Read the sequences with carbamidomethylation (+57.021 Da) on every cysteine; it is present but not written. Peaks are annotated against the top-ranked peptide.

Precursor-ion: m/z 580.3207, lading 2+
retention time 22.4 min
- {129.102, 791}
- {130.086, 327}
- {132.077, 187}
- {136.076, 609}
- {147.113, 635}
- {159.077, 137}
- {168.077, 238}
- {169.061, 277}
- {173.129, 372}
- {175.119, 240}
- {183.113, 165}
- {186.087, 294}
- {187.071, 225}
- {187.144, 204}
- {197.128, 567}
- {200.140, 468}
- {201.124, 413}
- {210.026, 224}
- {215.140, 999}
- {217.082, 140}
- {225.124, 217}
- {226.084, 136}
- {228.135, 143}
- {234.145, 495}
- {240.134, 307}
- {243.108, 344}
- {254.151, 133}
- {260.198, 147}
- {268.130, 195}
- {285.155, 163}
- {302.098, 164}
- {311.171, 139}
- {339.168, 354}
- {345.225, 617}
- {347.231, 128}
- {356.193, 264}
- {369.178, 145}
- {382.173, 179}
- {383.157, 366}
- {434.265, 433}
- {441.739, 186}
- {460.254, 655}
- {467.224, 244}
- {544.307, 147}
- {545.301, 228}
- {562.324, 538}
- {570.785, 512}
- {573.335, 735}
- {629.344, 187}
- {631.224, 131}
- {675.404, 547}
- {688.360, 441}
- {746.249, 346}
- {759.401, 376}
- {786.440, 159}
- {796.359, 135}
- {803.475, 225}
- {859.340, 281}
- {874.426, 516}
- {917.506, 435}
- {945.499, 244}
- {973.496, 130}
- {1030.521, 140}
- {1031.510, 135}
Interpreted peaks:
ion	m/z
y1 +K	147.113
y2 +S	234.145
y3 +L	347.231
y4 +S	434.265
y5 +Q	562.324
y6 +I	675.404
y7 +Q	803.475
y8 +N	917.506
y1-H2O	129.102
y1-NH3	130.086
y5-H2O	544.307
y5-NH3	545.301
y7-NH3	786.440
b2-H2O	225.124
b3-H2O	339.168
b4-H2O	467.224
a2	215.140
LNQ internal	356.193
What it could be:
1. ELNQIQSLSK [secure, 99%]
Modified residues: none; Molecular formula: C49H86N14O18; Calculated mass: 1158.6245 Da; Error: +2.1 ppm; Intensity explained: 35%; Observed mass: 1158.627 Da

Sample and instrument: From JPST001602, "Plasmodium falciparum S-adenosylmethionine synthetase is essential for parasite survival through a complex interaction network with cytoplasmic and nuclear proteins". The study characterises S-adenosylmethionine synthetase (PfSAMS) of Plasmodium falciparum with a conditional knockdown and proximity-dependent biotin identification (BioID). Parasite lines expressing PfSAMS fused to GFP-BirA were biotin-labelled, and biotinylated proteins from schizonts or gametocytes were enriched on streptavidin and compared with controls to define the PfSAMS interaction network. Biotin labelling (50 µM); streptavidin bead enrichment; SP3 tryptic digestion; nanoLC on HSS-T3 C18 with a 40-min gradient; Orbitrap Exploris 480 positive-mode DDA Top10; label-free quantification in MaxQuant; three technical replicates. Sample conditions: organism: Plasmodium falciparum; strain: NF54; extract: streptavidin pull-down of biotinylated proteins; method: nanoLC-MS/MS Orbitrap Exploris 480 DDA positive mode. The proteins had been digested by trypsin. Frag. method: HCD.